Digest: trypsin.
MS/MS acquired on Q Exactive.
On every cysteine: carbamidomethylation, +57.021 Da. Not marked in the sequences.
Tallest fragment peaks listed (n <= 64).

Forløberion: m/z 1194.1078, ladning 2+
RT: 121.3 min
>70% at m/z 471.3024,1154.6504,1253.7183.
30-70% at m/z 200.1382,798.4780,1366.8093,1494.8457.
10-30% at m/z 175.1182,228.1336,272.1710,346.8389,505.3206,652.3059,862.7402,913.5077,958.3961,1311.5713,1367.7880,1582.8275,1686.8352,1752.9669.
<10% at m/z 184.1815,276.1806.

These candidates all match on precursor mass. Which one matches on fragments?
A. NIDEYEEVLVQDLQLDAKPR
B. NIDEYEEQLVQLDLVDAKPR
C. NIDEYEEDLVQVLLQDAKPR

Answer B: NIDEYEEQLVQLDLVDAKPR. b and y ions that find a matching peak: 6 for A, 9 for B and 6 for C.

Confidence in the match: 99%
Ion assignments: y1 (175.1182), a2 (200.1382), b2 (228.1336), y2 (272.1710), y4 (471.3024), y7 (798.4780), y8 (913.5077), y10 (1154.6504), y11 (1253.7183), y12 (1366.8093)